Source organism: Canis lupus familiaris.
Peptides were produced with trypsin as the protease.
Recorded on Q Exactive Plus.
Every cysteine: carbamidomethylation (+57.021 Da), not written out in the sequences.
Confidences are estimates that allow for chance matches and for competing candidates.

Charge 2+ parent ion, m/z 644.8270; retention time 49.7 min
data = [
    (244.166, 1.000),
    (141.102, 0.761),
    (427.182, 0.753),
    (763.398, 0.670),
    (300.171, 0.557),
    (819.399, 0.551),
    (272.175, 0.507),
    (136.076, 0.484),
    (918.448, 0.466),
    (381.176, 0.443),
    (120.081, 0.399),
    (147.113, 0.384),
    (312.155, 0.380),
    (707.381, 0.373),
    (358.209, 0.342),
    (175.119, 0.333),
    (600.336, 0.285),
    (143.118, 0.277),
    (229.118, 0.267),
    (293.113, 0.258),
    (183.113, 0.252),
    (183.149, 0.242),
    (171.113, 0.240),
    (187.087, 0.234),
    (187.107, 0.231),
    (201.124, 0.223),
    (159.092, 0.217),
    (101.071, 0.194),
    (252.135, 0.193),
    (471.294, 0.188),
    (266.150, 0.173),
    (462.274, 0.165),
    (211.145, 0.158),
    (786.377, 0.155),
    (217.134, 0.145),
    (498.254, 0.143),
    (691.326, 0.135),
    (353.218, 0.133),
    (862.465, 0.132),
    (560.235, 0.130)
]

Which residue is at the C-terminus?
The residue is lysine (K).

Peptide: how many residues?
Length: 11 residues.

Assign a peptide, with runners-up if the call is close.
(pyro)-QSLDVYELNPK
Probability correct: 99%

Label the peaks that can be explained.
147.113 -> y1 +K | 244.166 -> y2 +P | 358.209 -> y3 +N | 471.294 -> y4 +L | 600.336 -> y5 +E | 763.398 -> y6 +Y | 862.465 -> y7 +V | 312.155 -> b3 +(pyro)-QSL | 427.182 -> b4 +D | 101.071 -> immonium Q | 136.076 -> immonium Y

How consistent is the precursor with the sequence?
The m/z should be 644.8246 in theory, so the error is +3.7 ppm.

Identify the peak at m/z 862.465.
Ion y7 is the peak at m/z 862.465: the last 7 residues (VYELNPK), charge 1+.